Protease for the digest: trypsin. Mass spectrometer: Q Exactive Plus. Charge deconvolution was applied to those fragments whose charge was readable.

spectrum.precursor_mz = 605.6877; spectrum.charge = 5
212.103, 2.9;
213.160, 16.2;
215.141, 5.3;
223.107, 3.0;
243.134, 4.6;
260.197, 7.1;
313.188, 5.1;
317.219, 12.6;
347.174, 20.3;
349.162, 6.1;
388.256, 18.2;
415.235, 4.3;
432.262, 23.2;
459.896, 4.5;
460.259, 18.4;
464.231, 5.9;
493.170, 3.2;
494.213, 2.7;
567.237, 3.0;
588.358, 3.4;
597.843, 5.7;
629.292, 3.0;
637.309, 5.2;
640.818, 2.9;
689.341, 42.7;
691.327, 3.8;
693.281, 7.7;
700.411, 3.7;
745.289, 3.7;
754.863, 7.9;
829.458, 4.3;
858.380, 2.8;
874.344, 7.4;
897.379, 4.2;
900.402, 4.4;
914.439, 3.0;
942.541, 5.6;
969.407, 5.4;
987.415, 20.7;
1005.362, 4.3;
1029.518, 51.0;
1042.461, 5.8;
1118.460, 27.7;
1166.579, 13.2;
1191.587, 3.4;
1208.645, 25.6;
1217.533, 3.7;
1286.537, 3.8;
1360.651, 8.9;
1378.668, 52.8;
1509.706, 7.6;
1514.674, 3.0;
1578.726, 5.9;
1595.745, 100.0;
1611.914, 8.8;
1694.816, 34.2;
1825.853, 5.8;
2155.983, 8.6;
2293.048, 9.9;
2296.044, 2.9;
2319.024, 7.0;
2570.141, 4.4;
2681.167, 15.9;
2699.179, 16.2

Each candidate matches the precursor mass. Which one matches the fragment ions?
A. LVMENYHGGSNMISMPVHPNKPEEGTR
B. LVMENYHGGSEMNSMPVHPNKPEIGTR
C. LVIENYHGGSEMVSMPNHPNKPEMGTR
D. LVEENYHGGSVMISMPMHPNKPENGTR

LVIENYHGGSEMVSMPNHPNKPEMGTR (C).

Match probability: 0.99
Ions assigned:
- y14, 1595.745
- y9, 1029.518
- y12++, 689.341
- y15, 1694.816
- y24, 2699.179
- b2, 213.160
- y24-H2O, 2681.167
- y10, 1166.579
- y21, 2293.048
- y12-NH3, 1360.651
- y20, 2155.983
- y13++, 754.863
- internal-PNH, 349.162
- y4, 464.231
- y14-NH3, 1578.726
- y16, 1825.853
- internal-IE-CO, 215.141
- internal-IE, 243.134
- y12+++, 459.896
- y23, 2570.141
- y24+++, 900.402
- internal-PN, 212.103
- y11++, 640.818